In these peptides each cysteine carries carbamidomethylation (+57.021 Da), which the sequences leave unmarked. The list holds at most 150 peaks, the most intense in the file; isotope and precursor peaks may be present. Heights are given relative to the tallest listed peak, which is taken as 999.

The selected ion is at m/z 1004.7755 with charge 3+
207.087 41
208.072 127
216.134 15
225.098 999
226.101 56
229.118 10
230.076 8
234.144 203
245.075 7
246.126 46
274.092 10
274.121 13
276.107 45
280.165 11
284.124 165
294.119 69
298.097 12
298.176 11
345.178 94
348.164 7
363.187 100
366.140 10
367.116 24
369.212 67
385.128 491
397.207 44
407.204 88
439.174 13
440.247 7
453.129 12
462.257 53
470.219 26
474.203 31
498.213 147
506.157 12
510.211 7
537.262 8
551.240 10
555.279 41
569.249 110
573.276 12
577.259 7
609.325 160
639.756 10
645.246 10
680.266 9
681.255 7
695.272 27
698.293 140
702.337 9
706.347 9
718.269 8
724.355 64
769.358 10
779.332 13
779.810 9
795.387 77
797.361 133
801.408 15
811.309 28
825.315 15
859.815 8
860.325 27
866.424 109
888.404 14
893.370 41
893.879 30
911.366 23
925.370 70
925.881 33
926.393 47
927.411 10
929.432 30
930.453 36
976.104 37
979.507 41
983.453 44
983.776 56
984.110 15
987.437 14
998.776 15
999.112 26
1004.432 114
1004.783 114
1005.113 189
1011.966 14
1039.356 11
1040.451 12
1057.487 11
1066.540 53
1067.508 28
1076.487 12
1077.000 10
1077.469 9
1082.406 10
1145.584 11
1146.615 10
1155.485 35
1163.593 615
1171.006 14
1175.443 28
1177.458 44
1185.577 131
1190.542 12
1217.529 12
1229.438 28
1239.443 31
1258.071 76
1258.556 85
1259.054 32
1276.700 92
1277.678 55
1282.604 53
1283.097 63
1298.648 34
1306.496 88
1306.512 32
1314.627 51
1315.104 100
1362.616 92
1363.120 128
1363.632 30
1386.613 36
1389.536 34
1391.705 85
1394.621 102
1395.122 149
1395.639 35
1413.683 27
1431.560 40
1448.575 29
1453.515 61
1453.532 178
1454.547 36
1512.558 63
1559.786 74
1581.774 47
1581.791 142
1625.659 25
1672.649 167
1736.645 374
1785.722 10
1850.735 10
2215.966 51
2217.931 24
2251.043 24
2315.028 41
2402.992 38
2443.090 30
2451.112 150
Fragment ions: y2 (234.14), y3 (363.19), y4 (462.26), y5 (609.33), y6 (724.36), y7 (795.39), y8 (866.42), y9 (979.51), y10 (1066.54), y11 (1163.59), y13 (1391.71), y15 (1559.79), y17++ (929.43), y20 (2215.97), y21 (2315.03), y23++ (1258.07), y25++ (1394.62), b2 (225.10), b3 (385.13), b4 (498.21), b5 (569.25), b6 (698.29), b7 (797.36), b9 (1040.45), b11 (1306.50), b12 (1453.53), b14++ (811.31), b15 (1736.65), b16++ (925.37), b20 (2217.93), y2-H2O (216.13), y3-H2O (345.18), y6-H2O (706.35), y11-H2O (1145.58), y21-CH4SO (2251.04), y23-CH4SO (2451.11), y25-CH4SO++ (1362.62), b2-H2O (207.09), b3-H2O (367.12), b5-H2O (551.24), b12-CH4SO (1389.54), b12-H2O++ (718.27), b15-CH4SO (1672.65), b15-H2O++ (859.82), a4 (470.22), precursor-H2O+++ (998.78), precursor+++ (1004.78), int EV (229.12), int ND (230.08), int CI-CO (246.13), int CI (274.12), int LPS-H2O (280.17), int PAD (284.12), int HC (298.10), int LPS (298.18), int PSLA (369.21), int PADL (397.21), int PSLAA (440.25), int CIAE (474.20), int PSLAAD (555.28), b2 isotope (226.10), precursor-H2O+++ isotope (999.11), precursor+++ isotope (1005.11), y25-CH4SO++ isotope (1363.12), y25-CH4SO++ 2nd isotope (1363.63), y25++ isotope (1395.12), b12 isotope (1454.55)
Sequences that fit:
  SHCIAEVENDEM(ox)PADLPSLAADFVESK plus a sodium ion in place of a proton (+21.982 Da), site not determined: 90%
Source protein: Albumin (ALB, P02768)
Position in protein: 311-337
Protein's organism: Homo sapiens
Observed mass: 3011.305 Da

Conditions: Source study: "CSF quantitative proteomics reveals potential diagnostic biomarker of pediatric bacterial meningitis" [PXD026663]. Organism of origin: Homo sapiens. Experimental condition: material: cerebrospinal fluid. The proteins were cleaved with trypsin. Acquired on Q Exactive. The software merged each recognised isotope cluster into one peak at charge 1.